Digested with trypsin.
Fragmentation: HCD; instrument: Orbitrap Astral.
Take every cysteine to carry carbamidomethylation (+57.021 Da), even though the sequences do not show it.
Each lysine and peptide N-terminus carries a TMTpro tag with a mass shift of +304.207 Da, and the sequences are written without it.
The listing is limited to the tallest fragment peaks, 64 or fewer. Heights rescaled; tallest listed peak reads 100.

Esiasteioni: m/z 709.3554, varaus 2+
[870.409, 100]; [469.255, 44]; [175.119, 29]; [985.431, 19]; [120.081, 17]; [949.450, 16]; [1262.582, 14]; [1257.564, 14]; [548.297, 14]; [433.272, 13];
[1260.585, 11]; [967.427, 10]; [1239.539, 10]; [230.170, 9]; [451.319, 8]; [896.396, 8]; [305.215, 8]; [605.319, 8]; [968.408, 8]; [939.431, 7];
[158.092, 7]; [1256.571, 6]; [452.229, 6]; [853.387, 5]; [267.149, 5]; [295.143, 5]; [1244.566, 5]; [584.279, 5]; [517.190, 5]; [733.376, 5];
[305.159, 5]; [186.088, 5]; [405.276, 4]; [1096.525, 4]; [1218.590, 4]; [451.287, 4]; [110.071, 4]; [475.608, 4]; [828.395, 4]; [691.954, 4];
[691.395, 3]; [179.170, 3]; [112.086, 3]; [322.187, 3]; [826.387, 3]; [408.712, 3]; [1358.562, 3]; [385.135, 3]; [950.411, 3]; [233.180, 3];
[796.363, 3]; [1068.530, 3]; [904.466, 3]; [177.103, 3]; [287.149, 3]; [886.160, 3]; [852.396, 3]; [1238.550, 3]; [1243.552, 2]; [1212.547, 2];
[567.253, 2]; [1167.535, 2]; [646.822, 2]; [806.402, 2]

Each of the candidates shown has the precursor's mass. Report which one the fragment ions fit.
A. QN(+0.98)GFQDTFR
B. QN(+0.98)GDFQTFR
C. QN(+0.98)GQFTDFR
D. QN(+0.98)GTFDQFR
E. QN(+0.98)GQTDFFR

The answer is QN(+0.98)GQTDFFR, option E. A count of matched b and y ions gives 8 for A, 8 for B, 9 for C, 8 for D and 12 for E.

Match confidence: 0.99
Peak labels: y7 at 870.409, y3 at 469.255, y1 at 175.119, y8 at 985.431, immonium F at 120.081, b6 at 949.450, b2 at 548.297, b1 at 433.272, y8-H2O at 967.427, tag ion at 305.215, b3 at 605.319, y8-NH3 at 968.408, y1-NH3 at 158.092, y3-NH3 at 452.229, y7-NH3 at 853.387, int(FF-CO) at 267.149, int(FF) at 295.143, y4 at 584.279, b4 at 733.376, y2-NH3 at 305.159, int(GQ) at 186.088, a1 at 405.276, b7 at 1096.525, immonium R-NH3 at 112.086, y2 at 322.187, y6-NH3 at 796.363, a7 at 1068.530, y7-H2O at 852.396, y4-NH3 at 567.253